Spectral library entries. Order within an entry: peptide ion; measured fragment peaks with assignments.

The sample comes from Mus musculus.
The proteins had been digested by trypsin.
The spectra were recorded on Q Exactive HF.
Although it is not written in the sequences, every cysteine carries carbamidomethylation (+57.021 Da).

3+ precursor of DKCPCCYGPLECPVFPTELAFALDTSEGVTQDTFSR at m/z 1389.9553
310.139 [18] "int. PTE-H2O"
328.150 [27] "int. PTE"
357.159 [15] "int. CPV"
394.309 [12]
397.206 [5] "int. GPLE"
404.159 [5] "b3+"
409.220 [12] "y3+"
412.320 [14]
418.121 [13] "int. CPC"
430.333 [15]
441.235 [15] "int. PTEL"
448.342 [6]
494.262 [4]
500.220 [5] "int. PLEC"
510.267 [66] "y4+"
512.272 [9] "int. PTELA"
561.375 [10]
579.382 [8]
597.396 [18]
615.405 [20]
625.298 [20] "y5+"
637.386 [13]
659.339 [14] "int. PTELAF"
730.381 [6]
753.353 [15] "y6+"
852.432 [6]
854.403 [78] "y7+"
951.459 [5]
953.467 [15] "y8+"
984.324 [6] "b7+"
1010.494 [100] "y9+"
1041.372 [4] "b8+"
1121.522 [6] "y10-H2O+"
1137.416 [12]
1139.551 [22] "y10+"
1140.530 [7]
1215.681 [7]
1226.570 [64] "y11+"
1251.485 [6] "b10+"
1309.590 [4] "y12-H2O+"
1327.605 [55] "y12+"
1380.555 [16] "b11+"
1424.625 [11] "y13-H2O+"
1442.637 [86] "y13+"
1444.624 [4]
1537.716 [6] "y14-H2O+"
1540.595 [6] "b12+"
1555.737 [45] "y14+"
1556.714 [34]
1608.756 [6] "y15-H2O+"
1610.777 [4]
1626.759 [54] "y15+"
1628.744 [6]
1706.871 [5]
1736.700 [20] "b14+"
1773.828 [35] "y16+"
1837.854 [5]
1843.847 [17]
1883.759 [35] "b15+"
1884.724 [6]
2268.106 [6] "y21-NH3+"
2284.213 [11]
2285.072 [14] "y21+"
2286.041 [4]
Reliability: confident

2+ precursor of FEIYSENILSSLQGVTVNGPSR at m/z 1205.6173
175.119 [4] "y1+"
249.123 [9] "a2+"
249.160 [2] "int. IY-CO"
251.103 [3] "int. YS"
277.119 [32] "b2+"
277.154 [2] "int. IY"
331.125 [5] "int. SEN"
346.139 [2]
359.205 [4] "y3+"
362.135 [2]
390.202 [14] "b3+"
399.196 [5] "y4-NH3+"
416.224 [19] "y4+"
444.211 [5] "int. SENI"
459.222 [3]
475.184 [3]
494.187 [4] "int. YSEN"
513.243 [8] "y5-NH3+"
530.268 [23] "y5+"
562.250 [3]
579.282 [3]
589.260 [2]
590.245 [4]
607.274 [9]
612.310 [2] "y6-NH3+"
629.337 [13] "y6+"
675.338 [3]
686.350 [3]
703.318 [3]
713.353 [4] "y7-NH3+"
720.340 [4]
730.385 [49] "y7+"
829.453 [7] "y8+"
866.356 [5] "b7-NH3+"
869.454 [2] "y9-NH3+"
883.384 [5] "b7+"
886.475 [48] "y9+"
951.450 [3]
979.445 [5] "b8-NH3+"
996.487 [7]
997.505 [14] "y10-NH3+"
1014.533 [35] "y10+"
1127.618 [24] "y11+"
1129.607 [2]
1196.632 [3]
1214.651 [46] "y12+"
1265.648 [2]
1283.679 [3] "y13-H2O+"
1284.665 [9] "y13-NH3+"
1301.682 [94] "y13+"
1396.758 [5] "y14-H2O+"
1397.744 [11] "y14-NH3+"
1414.766 [100] "y14+"
1527.851 [18] "y15+"
1529.847 [3]
1624.859 [2] "y16-NH3+"
1641.894 [29] "y16+"
1753.907 [3] "y17-NH3+"
1770.946 [5] "y17+"
1771.924 [5]
1839.929 [2]
1857.980 [15] "y18+"
1858.948 [3]
2021.035 [2] "y19+"
Reliability: confident

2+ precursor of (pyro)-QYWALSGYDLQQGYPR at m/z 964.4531
136.076 [8] "Y immonium"
159.092 [78] "W immonium"
175.119 [22] "y1+"
183.150 [4]
187.087 [20]
199.181 [16]
201.124 [5] "int. LS"
227.176 [11]
238.120 [4]
249.161 [5]
255.146 [8] "y2-NH3+"
272.172 [36] "y2+"
327.202 [4]
344.124 [4]
355.199 [4]
373.118 [8]
415.163 [6]
433.188 [17] "a3+"
435.237 [5] "y3+"
461.182 [93] "b3+"
492.256 [14] "y4+"
532.220 [52] "b4+"
611.424 [5]
620.312 [11] "y5+"
645.306 [6] "b5+"
698.458 [7]
723.379 [17]
724.382 [28]
732.336 [4] "b6+"
748.378 [11] "y6+"
861.459 [40] "y7+"
884.563 [7]
885.556 [15]
895.425 [8]
896.431 [15]
953.965 [4]
966.466 [16]
976.487 [24] "y8+"
999.580 [5]
1000.589 [12]
1066.527 [5]
1067.007 [5]
1068.512 [9]
1114.603 [5]
1115.610 [21]
1139.555 [9] "y9+"
1140.541 [8]
1167.574 [5]
1196.576 [55] "y10+"
1198.566 [5]
1208.596 [5]
1214.685 [4]
1283.603 [100] "y11+"
1375.703 [9]
1396.688 [21] "y12+"
1490.726 [5]
1586.795 [4]
1587.798 [13]
1765.848 [4]
1904.916 [18]
2033.950 [22]
2133.037 [29]
2233.117 [19]
2488.229 [52]
Reliability: confident

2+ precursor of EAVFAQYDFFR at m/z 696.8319
101.071 [6] "Q immonium"
102.055 [4] "a1+"
112.087 [3] "R-NH3 immonium"
120.081 [89] "F immonium"
136.076 [6] "Y immonium"
143.117 [4]
155.082 [13]
157.096 [4]
159.091 [4]
173.092 [31] "a2+"
175.119 [37] "y1+"
183.077 [27] "b2-H2O+"
190.080 [3]
191.118 [9] "int. FA-CO"
193.097 [6]
200.103 [6] "int. AQ"
201.087 [73] "b2+"
201.118 [5]
219.113 [8] "int. FA"
219.149 [14] "int. VF-CO"
242.113 [4]
247.142 [9] "int. VF"
254.150 [14]
276.167 [12]
282.146 [11] "b3-H2O+"
292.165 [16]
293.111 [4]
300.155 [15] "b3+"
305.160 [7] "y2-NH3+"
315.177 [8]
318.178 [5]
320.160 [10]
322.187 [9] "y2+"
347.172 [5] "int. FAQ"
401.215 [3]
405.207 [5]
410.236 [3]
419.222 [4]
426.162 [4]
429.208 [11]
438.235 [5]
452.225 [4] "y3-NH3+"
469.256 [61] "y3+"
584.281 [18] "y4+"
730.315 [4] "y5-NH3+"
747.345 [45] "y5+"
757.449 [5]
856.532 [10]
857.372 [6]
858.381 [16] "y6-NH3+"
859.374 [6]
875.405 [47] "y6+"
911.394 [5]
929.405 [4]
946.443 [100] "y7+"
955.595 [9]
991.418 [5]
1034.412 [5]
1076.471 [4]
1093.513 [88] "y8+"
1190.538 [4]
1192.572 [9] "y9+"
1208.706 [3]
1277.628 [24]
Reliability: confident

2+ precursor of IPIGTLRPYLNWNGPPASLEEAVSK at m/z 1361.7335
211.144 [5] "b2+"
216.134 [4] "y2-H2O+"
234.145 [16] "y2+"
266.149 [5] "int. PPA"
330.130 [4] "int. EEA"
333.213 [7] "y3+"
404.250 [12] "y4+"
533.292 [9] "y5+"
595.306 [5] "int. PPASLE"
638.405 [6]
662.336 [8] "y6+"
724.358 [11]
751.482 [23] "b7+"
795.387 [11]
862.450 [8] "y8+"
894.462 [4]
966.493 [4]
1011.599 [11] "b9+"
1030.540 [5] "y10+"
1086.636 [4]
1096.685 [8] "a10+"
1124.687 [9] "b10+"
1125.667 [7]
1127.600 [16] "y11+"
1184.617 [13] "y12+"
1238.729 [20] "b11+"
1353.239 [7]
1396.810 [17] "a12+"
1424.814 [8] "b12+"
1425.788 [14]
1482.781 [5]
1483.764 [5]
1510.856 [13] "a13+"
1521.813 [7] "b13-NH3+"
1538.847 [55] "b13+"
1567.886 [11]
1577.839 [4]
1578.842 [17] "b14-NH3+"
1595.868 [71] "b14+"
1692.907 [4] "b15+"
1693.888 [4]
1832.042 [6]
1833.020 [6]
1833.988 [4]
1860.032 [5]
1862.000 [7]
1913.004 [4]
1947.009 [4]
1948.029 [5] "b18+"
1971.981 [4] "y18+"
2032.129 [7]
2034.110 [4]
2061.111 [5] "b19+"
2162.149 [8]
2189.174 [5]
2191.140 [5]
2318.202 [6]
2373.198 [4]
2390.226 [4] "b22+"
2460.295 [5]
2461.315 [9]
2609.343 [6]
2705.429 [18]
2722.443 [100] "precursor+"
Reliability: confident

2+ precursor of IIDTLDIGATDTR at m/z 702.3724
112.088 [3] "R-NH3 immonium"
120.081 [3]
129.102 [2]
158.093 [5] "y1-NH3+"
168.069 [5]
175.119 [19] "y1+"
187.145 [4] "int. TL-CO"
189.086 [4] "int. DT-CO"
199.181 [81] "a2+"
201.123 [3] "int. ID-CO"
209.128 [6]
215.139 [4] "int. TL"
216.177 [4]
217.082 [18] "int. DT"
224.095 [15]
227.175 [27] "b2+"
229.118 [6] "int. ID"
232.140 [4]
237.123 [4]
254.150 [11]
259.138 [4] "y2-NH3+"
267.243 [3]
276.167 [100] "y2+"
282.145 [10]
284.159 [3]
286.140 [3] "int. DIG"
288.203 [49]
312.155 [23] "int. IDT-H2O"
313.209 [2]
330.166 [19] "int. IDT"
342.202 [17] "b3+"
353.182 [3]
374.168 [2] "y3-NH3+"
391.193 [3] "y3+"
397.244 [3]
398.223 [3]
415.256 [3] "a4+"
425.239 [15] "b4-H2O+"
427.183 [6]
443.251 [14] "b4+"
445.193 [12] "int. DTLD"
475.217 [3] "y4-NH3+"
492.242 [3] "y4+"
520.277 [11]
540.267 [5]
558.275 [6]
563.280 [8] "y5+"
603.270 [4] "y6-NH3+"
620.300 [65] "y6+"
653.351 [3] "b6-H2O+"
671.362 [2] "b6+"
733.384 [78] "y7+"
807.472 [17]
831.387 [4] "y8-NH3+"
848.411 [71] "y8+"
899.460 [2]
922.491 [3]
961.497 [20] "y9+"
1062.543 [28] "y10+"
1064.533 [3]
1115.536 [13]
1121.584 [5]
1159.561 [7] "y11-H2O+"
1177.570 [64] "y11+"
Reliability: confident